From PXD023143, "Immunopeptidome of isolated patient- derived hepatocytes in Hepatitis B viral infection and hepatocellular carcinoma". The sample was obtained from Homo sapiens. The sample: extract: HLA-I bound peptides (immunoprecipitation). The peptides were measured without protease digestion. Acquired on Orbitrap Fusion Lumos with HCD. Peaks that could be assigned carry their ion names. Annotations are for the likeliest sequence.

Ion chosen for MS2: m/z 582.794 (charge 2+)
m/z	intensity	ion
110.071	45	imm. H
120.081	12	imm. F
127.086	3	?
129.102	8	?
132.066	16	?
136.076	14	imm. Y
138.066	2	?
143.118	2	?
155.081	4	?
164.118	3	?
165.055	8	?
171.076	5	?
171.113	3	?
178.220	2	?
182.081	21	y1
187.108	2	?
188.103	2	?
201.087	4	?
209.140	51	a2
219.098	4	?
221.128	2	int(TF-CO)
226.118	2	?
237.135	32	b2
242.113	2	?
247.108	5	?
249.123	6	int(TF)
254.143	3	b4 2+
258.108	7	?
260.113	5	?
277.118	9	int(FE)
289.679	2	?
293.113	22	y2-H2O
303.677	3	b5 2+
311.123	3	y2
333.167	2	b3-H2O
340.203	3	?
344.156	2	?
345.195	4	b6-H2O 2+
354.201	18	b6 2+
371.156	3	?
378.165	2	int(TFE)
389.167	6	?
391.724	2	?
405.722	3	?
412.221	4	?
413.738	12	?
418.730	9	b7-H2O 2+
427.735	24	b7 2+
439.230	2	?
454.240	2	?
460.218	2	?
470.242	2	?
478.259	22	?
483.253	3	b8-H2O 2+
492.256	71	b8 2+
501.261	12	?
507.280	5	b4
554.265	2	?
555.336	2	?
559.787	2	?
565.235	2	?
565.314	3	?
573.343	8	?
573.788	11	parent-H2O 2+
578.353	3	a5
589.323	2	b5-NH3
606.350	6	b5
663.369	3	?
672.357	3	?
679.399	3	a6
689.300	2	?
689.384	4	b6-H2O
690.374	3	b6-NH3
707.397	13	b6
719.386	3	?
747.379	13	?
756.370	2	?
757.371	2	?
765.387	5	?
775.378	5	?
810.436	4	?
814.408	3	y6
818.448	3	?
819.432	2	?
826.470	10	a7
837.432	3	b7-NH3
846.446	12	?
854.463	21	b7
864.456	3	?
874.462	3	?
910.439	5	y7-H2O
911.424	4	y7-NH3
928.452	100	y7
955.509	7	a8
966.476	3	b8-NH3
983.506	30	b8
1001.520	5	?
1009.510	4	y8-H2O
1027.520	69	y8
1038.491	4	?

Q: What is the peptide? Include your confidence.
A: HVNRVTFEY
Certainty: 99%
Next best: none

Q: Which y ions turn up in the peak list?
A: y1, y2, y6, y7 and y8.

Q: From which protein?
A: Corticotropin-releasing factor-binding protein (CRHBP, P24387), residues 290 to 298.

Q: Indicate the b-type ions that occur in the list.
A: b2, b4, b5, b6, b7 and b8.

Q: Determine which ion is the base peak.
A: mz=928.452; ion=y7; description=the last 7 residues (NRVTFEY), charge 1+